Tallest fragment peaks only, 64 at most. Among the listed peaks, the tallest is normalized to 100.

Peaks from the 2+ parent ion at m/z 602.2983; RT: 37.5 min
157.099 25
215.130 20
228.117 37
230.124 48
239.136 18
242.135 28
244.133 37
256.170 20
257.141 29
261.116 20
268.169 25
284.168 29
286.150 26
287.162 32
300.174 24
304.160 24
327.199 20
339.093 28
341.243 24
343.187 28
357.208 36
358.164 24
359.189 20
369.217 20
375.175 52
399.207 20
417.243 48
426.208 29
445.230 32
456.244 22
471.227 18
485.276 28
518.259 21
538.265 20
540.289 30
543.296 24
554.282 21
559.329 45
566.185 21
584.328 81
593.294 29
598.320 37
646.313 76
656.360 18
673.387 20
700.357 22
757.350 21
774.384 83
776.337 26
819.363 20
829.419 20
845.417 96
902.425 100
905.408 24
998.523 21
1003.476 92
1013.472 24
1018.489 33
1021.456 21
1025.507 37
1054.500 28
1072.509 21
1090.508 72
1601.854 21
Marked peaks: 304.160 -> y2 +ER, 417.243 -> y3 +L, 646.313 -> y5 +ND, 902.425 -> y8 +GAQ, 1003.476 -> y9 +T, 1090.508 -> y10 +S, 359.189 -> b4, 286.150 -> y2-H2O, 757.350 -> y6-NH3, 593.294 -> parent-H2O²⁺
Rank 1: ISTGAQNDLER
ID confidence: 0.90
Close rivals: nothing close
Molecular formula: C48H82N16O20 | Calculated mass: 1202.5891 Da | Mass error: -5.9 ppm | Explained intensity: 24% | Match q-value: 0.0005

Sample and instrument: Enzymatic digestion was performed using trypsin. Instrument of acquisition: TripleTOF 5600.